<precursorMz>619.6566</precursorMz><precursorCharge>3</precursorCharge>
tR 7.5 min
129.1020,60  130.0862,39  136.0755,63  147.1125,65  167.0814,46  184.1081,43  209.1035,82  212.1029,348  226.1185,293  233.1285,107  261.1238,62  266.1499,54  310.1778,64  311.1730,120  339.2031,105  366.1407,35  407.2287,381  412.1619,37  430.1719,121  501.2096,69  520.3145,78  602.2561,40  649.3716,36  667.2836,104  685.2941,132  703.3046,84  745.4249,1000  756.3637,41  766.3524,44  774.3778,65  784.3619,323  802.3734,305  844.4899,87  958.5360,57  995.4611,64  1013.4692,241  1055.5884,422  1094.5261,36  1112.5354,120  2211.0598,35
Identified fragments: {"y1-H2O": 129.1020, "y1-NH3": 130.0862, "immonium Y": 136.0755, "y1": 147.1125, "internal PN-CO": 184.1081, "internal HA": 209.1035, "internal PN": 212.1029, "internal PQ": 226.1185, "internal PY-CO": 233.1285, "internal PY": 261.1238, "y2": 310.1778, "internal VPN": 311.1730, "internal PQI": 339.2031, "y3": 407.2287, "b3-H2O": 412.1619, "b3": 430.1719, "b4": 501.2096, "y4": 520.3145, "b5": 602.2561, "internal PNVPQI": 649.3716, "b6-H2O": 685.2941, "b6": 703.3046, "y6": 745.4249, "a7": 774.3778, "b7-H2O": 784.3619, "b7": 802.3734, "y7": 844.4899, "y8": 958.5360, "b9-H2O": 995.4611, "b9": 1013.4692, "y9": 1055.5884, "b10-H2O": 1094.5261, "b10": 1112.5354}
Likeliest peptide: YEHATTVPNVPQIPYK (prob. 99%)
Modifications: none; Precursor error: +0.6 ppm; Intensity explained: 93%; Bonds covered: 12 of 15; Observed mass: 1855.948 Da; Specificity: one end was not made by the enzyme

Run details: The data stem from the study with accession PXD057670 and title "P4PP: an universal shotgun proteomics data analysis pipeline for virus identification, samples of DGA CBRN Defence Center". A shotgun proteomics data analysis pipeline and database were developed to identify human-infectious virus species from proteomic data. For evaluation, supernatants of Vero cell cultures infected with three Togaviridae (Rio Negro, Sindbis and Pixuna virus) and a negative sample were analysed. The proteins were cleaved with trypsin. What were the spectra measured on? Q Exactive.